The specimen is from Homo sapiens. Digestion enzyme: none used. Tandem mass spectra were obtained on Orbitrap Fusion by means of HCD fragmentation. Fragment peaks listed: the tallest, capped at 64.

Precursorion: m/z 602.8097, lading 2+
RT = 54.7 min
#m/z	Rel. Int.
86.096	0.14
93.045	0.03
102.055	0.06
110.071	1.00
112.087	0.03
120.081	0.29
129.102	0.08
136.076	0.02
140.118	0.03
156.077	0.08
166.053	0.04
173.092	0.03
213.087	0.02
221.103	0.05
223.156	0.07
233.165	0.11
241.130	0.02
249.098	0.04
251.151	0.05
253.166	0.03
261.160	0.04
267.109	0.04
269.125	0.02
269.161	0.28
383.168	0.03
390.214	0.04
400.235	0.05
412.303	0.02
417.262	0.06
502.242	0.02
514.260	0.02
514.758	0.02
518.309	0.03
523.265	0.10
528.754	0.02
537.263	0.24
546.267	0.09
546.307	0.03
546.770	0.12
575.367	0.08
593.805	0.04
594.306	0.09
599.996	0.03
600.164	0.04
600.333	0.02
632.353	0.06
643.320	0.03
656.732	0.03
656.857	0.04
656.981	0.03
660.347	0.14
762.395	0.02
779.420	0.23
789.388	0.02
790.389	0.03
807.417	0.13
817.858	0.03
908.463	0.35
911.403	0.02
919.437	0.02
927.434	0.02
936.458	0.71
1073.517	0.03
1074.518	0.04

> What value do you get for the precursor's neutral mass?
1203.605 Da [(m/z − 1.00728) × 2].

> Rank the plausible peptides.
  FLRENFEHI | very high, 99%

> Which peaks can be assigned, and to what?
86.096 [immonium L/I], 102.055 [immonium E], 110.071 [immonium H], 112.087 [immonium R-NH3], 120.081 [immonium F], 233.165 [a2], 249.098 [int EH-H2O], 251.151 [y2-H2O], 261.160 [b2], 267.109 [int EH], 269.161 [y2], 400.235 [b3-NH3], 417.262 [b3], 518.309 [a4], 528.754 [b8-NH3^2], 537.263 [b8^2], 546.307 [b4], 593.805 [parent-H2O^2], 632.353 [a5], 643.320 [b5-NH3], 660.347 [b5], 779.420 [a6], 790.389 [b6-NH3], 807.417 [b6], 908.463 [a7], 919.437 [b7-NH3], 927.434 [y7-NH3], 936.458 [b7], 1073.517 [b8]

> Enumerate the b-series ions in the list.
b2, b3, b4, b5, b6, b7 and b8.

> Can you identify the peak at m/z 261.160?
mz=261.160; ion=b2; description=the first 2 residues (FL), charge 1+